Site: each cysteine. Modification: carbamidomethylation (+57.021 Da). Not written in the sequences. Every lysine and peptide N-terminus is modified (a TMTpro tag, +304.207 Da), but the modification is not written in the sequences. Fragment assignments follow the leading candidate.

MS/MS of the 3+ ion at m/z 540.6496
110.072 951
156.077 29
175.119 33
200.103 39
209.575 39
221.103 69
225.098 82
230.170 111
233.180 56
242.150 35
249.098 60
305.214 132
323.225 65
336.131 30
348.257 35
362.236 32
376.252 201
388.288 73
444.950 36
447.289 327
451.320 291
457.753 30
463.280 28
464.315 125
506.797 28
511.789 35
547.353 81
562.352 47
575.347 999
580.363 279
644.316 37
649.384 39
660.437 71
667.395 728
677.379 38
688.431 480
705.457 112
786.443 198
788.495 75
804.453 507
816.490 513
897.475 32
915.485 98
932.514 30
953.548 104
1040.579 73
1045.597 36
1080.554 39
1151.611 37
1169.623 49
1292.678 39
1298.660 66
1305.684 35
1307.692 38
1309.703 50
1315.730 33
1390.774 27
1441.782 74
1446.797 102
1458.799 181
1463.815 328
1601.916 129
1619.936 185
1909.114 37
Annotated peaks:
m/z 451.32: y1 +K
m/z 580.36: y2 +E
m/z 667.40: y3 +S
m/z 804.45: y4 +H
m/z 932.51: y5 +Q
m/z 1045.60: y6 +L
m/z 376.25: b1 +A
m/z 447.29: b2 +A
m/z 575.35: b3 +Q
m/z 688.43: b4 +L
m/z 816.49: b5 +Q
m/z 953.55: b6 +H
m/z 1040.58: b7 +S
m/z 1169.62: b8 +E
m/z 562.35: y2-H2O
m/z 649.38: y3-H2O
m/z 786.44: y4-H2O
m/z 915.49: y5-NH3
m/z 457.75: y5-H2O^2
m/z 511.79: b7-H2O^2
m/z 1151.61: b8-H2O
m/z 348.26: a1
m/z 547.35: a3
m/z 660.44: a4
m/z 788.50: a5
m/z 1619.94: p
m/z 200.10: int(AQ)
m/z 225.10: int(HS)
m/z 242.15: int(QL)
m/z 110.07: imm. H
m/z 305.21: intact tag
Putative peptide: AAQLQHSEK
Certainty: very high
Modifications: only the fixed ones
Elemental formula: C58[13C]14H120N16[15N]4O21
Monoisotopic mass: 1618.9288 Da
Precursor mass error: -1.1 ppm
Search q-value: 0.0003
Protein match: Coiled-coil domain-containing protein 6 (CCDC6, A0A9F5IQ34)
Precursor neutral mass: 1618.927 Da

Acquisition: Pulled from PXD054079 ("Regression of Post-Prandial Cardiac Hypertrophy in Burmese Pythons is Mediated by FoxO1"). Source species: Python bivittatus. Sample details: material: heart ventricle tissue; mixed: pooled feeding timepoints (TMT multiplex). Proteolysis: trypsin. The experiment used Q Exactive HF-X as its mass spectrometer. Peaks come from MaxQuant's processed lists, in which most multiply charged fragments are given as 1+.